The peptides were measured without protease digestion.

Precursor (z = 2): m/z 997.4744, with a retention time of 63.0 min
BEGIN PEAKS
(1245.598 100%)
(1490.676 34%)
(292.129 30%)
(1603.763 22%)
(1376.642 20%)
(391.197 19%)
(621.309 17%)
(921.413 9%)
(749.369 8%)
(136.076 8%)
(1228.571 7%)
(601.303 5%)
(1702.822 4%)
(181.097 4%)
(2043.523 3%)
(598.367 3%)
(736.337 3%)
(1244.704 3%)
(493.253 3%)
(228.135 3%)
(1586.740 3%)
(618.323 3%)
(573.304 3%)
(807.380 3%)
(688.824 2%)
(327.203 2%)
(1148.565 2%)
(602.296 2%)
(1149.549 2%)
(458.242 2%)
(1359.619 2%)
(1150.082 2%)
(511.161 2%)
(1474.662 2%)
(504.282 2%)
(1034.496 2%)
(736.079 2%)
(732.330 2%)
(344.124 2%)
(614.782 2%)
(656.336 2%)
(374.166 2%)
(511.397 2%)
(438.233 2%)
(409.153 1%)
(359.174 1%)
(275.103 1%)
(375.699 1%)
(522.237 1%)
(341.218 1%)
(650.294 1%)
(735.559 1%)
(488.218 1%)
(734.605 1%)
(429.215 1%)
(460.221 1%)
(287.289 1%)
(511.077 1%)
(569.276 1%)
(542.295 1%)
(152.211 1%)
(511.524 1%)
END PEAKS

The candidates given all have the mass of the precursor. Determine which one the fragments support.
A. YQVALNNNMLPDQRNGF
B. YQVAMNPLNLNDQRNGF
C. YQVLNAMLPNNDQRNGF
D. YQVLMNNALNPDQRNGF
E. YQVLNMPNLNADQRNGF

YQVLNMPNLNADQRNGF, candidate E.

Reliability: probable, 90%
Fragment ions: y4 = 493.25, y5 = 621.31, y6 = 736.34, y7 = 807.38, y8 = 921.41, y9 = 1034.50, y11 = 1245.60, y12 = 1376.64, y12²⁺ = 688.82, y13 = 1490.68, y14 = 1603.76, y15 = 1702.82, b2 = 292.13, b3 = 391.20, b4 = 504.28, b5 = 618.32, b6 = 749.37, y11-NH3 = 1228.57, y11-NH3²⁺ = 614.78, y12-NH3 = 1359.62, y14-NH3 = 1586.74, b2-NH3 = 275.10, b3-NH3 = 374.17, b5-NH3 = 601.30, b6-NH3 = 732.33, internal QV = 228.14, internal VLN = 327.20, internal QVL = 341.22, internal LNM = 359.17, internal VLNM = 458.24, Imm-Y = 136.08